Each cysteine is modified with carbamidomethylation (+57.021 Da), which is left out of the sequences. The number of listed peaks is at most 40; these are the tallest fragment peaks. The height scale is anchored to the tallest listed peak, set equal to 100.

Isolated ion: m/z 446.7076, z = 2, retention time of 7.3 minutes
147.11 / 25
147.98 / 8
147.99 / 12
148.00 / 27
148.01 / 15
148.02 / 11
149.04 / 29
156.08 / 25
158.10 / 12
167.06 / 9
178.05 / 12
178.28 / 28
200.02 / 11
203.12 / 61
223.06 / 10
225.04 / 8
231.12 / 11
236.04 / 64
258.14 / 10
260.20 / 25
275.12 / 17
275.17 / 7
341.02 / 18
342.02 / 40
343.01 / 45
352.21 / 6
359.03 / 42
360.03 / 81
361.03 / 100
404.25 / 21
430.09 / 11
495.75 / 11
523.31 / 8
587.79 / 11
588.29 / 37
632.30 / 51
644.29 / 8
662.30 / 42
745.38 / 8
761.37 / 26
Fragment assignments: {"a2": 203.12, "y5": 662.30, "y6": 761.37, "y1": 147.11, "b2": 231.12, "y2-NH3": 258.14, "y5-H2O": 644.29, "y2": 275.17}
Best candidate: MVEEEQK, fairly high, 95%
PTMs: none | Elemental formula: C36H61N9O15S | Theoretical neutral mass: 891.4008 Da | Precursor mass error: -0.2 ppm | Matched intensity: 19% | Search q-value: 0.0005 | Source protein: Pericentriolar material 1 protein (PCM1, Q15154) | Location: 1985-1991 | Observed mass: 891.401 Da

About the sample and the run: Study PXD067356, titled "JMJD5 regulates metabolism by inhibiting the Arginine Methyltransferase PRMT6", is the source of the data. Species in the dataset: Homo sapiens and Mus musculus. Sample details: genotype: JMJD5 catalytically dead mutant. Enzyme: trypsin. These are HCD spectra acquired on Orbitrap Fusion Lumos.